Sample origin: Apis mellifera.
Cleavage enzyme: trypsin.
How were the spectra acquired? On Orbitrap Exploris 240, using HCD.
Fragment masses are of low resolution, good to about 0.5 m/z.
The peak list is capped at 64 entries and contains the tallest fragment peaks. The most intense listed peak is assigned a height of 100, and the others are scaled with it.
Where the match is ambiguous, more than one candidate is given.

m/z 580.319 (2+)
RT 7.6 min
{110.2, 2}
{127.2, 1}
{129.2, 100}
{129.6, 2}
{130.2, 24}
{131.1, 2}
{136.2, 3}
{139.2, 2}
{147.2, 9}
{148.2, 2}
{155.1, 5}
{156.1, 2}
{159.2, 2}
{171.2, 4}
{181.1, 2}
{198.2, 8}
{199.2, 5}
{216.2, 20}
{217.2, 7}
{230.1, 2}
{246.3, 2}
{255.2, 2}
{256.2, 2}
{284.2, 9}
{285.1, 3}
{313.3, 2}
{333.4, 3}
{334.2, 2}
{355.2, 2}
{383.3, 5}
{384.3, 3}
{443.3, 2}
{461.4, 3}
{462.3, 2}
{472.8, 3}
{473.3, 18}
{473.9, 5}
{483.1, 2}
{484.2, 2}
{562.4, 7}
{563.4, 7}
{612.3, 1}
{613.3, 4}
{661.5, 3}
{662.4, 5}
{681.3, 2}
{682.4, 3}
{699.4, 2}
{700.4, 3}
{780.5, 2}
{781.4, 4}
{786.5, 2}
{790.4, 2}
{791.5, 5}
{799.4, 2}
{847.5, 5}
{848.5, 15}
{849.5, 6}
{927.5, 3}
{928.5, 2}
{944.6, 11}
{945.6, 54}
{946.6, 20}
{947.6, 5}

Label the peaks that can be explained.
  147.2 y1 +K
  246.3 y2 +V
  333.4 y3 +S
  461.4 y4 +Q
  562.4 y5 +T
  661.5 y6 +V
  847.5 y8 +GE
  944.6 y9 +P
  472.8 y9^2+
  216.2 b2 +SK
  699.4 b7
  129.2 y1-H2O
  927.5 y9-NH3
  198.2 b2-H2O
  682.4 b7-NH3
  928.5 y9-NH3 13C

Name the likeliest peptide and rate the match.
1. SKPGEVTQSVK, probability 0.99